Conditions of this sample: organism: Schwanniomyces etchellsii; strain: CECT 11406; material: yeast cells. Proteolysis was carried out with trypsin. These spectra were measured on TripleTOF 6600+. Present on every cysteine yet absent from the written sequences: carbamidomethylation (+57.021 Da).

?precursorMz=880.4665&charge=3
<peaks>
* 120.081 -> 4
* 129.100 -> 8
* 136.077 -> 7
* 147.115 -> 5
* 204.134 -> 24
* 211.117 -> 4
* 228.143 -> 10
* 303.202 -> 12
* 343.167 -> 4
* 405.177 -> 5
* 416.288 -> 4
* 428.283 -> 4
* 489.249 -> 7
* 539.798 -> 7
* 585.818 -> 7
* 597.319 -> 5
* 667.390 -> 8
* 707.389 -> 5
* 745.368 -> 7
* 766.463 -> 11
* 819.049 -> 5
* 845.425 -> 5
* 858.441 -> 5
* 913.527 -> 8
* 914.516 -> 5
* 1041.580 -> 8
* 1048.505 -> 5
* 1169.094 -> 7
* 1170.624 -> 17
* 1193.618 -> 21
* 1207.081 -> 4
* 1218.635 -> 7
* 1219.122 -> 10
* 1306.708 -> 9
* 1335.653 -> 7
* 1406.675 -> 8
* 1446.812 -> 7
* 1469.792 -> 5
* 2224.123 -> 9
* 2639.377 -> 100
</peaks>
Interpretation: ARPITAGVFGAEYLDQDKYQLVGK
Match confidence: confident, 99%
Other contenders: none
Mods: none | Error: +0.8 ppm | Intensity explained: 77% | Bonds covered: 14 of 23 | Stretches of unproven order: A1-R2, P3-G7, G10-A11, D17-Q20
Annotated peaks:
ion	m/z
imm. F	120.081
imm. Y	136.077
y1	147.115
y2	204.134
b2-NH3	211.117
b2	228.143
y3	303.202
internal-FGAE	405.177
y4	416.288
y9^2	539.798
b12^2	585.818
y10^2	597.319
b7	667.390
b8	766.463
b16^2	845.425
b9	913.527
b11	1041.580
b21^2	1169.094
b12	1170.624
y10	1193.618
b22^2	1218.635
y11	1306.708
y12	1469.792
b20	2224.123
prec	2639.377